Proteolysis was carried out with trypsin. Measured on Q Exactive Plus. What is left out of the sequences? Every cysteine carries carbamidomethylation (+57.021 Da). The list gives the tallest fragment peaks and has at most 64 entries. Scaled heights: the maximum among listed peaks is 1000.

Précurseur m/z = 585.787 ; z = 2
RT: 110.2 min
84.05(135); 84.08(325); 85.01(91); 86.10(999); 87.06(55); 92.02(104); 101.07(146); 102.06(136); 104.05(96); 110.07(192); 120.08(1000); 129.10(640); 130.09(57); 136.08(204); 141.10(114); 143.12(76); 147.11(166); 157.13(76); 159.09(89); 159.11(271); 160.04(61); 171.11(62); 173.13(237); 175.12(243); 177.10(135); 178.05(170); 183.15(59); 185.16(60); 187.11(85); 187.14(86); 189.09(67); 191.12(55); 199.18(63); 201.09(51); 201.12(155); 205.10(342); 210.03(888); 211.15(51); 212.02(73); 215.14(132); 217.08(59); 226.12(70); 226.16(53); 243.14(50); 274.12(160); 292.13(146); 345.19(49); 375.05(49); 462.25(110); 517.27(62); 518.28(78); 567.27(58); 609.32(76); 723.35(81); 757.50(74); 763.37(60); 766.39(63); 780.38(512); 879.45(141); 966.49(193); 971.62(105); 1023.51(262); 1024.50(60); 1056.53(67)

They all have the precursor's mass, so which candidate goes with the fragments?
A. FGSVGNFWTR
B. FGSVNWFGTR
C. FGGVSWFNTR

It's A: FGSVGNFWTR.

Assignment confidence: confident, 99%
Ions assigned: 120.08 (imm(F)); 780.38 (y6); 205.10 (b2); 1023.51 (y9); 175.12 (y1); 966.49 (y8); 274.12 (b3-H2O); 292.13 (b3); 879.45 (y7); 177.10 (a2); 462.25 (y3); 159.09 (imm(W)); 723.35 (y5); 609.32 (y4); 763.37 (y6-NH3); 87.06 (imm(N))